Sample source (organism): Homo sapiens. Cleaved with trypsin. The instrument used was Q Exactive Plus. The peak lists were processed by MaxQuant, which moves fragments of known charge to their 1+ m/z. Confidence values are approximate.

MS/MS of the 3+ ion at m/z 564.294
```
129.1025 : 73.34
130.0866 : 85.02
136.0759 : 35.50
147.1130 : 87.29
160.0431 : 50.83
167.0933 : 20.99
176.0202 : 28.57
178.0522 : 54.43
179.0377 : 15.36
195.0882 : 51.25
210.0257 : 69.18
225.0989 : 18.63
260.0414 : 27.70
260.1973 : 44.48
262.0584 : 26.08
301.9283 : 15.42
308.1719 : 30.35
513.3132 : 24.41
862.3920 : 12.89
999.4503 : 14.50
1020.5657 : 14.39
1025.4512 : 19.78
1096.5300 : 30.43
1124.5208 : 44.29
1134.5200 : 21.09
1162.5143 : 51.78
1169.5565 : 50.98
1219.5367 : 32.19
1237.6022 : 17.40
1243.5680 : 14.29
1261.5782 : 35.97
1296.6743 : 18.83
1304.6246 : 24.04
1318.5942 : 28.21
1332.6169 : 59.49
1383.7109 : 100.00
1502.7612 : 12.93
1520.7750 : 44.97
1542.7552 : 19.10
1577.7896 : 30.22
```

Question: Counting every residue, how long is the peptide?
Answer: Residue count: 14.

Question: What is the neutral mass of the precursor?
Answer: Neutral mass: 1689.860 Da; formula: (m/z − 1.00728) × 3.

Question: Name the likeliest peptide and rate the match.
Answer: IGHSFENRPMYVLK
Match confidence: confident, 99%

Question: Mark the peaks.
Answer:
129.10,y1-H2O
130.09,y1-NH3
136.08,imm. Y
147.11,y1
167.09,internal-GH-CO
195.09,internal-GH
225.10,internal-HS
260.20,y2
308.17,b3
1020.57,y8
1169.56,b10
1296.67,y10
1304.62,a11
1332.62,b11
1383.71,y11
1502.76,y12-H2O
1520.78,y12
1577.79,y13